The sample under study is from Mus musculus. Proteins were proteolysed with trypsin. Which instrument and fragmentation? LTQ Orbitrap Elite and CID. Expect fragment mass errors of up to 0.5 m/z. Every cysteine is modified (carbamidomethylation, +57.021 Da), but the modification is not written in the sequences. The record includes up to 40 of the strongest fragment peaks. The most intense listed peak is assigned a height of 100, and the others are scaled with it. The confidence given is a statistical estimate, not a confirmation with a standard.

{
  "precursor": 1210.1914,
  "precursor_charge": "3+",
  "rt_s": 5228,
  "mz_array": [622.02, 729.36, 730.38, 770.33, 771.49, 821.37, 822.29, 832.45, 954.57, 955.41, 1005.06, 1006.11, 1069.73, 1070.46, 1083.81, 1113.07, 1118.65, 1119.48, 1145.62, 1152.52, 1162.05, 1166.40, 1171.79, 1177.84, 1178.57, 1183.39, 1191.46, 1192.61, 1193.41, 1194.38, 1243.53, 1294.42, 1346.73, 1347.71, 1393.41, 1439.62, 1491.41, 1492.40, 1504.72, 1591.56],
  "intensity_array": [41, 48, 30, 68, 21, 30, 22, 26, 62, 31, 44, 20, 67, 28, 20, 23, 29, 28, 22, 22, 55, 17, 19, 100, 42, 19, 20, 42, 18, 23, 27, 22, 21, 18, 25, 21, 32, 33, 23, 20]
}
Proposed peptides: {"DSDS[+79.9663]GDALCDLYVEPEASPATLPATEDPPCLSR": 0.30, "DS[+79.9663]DSGDALCDLYVEPEASPATLPATEDPPCLSR": 0.30, "something else": 0.40}
The doubt is over which residue is modified.
Neutral mass: 3627.552 Da
Peak labels for the first candidate: 729.36 -> y6; 1145.62 -> y10; 622.02 -> y11^2+ +P; 1005.06 -> y19^2+; 1069.73 -> y20^2+ +E; 1491.41 -> b13; 1194.38 -> b22^2+; 1439.62 -> y13-NH3; 1294.42 -> b12-H3PO4; 1393.41 -> b26^2+ or b13-H3PO4; 1177.84 -> parent-H3PO4^3+; 1492.40 -> b13 M+1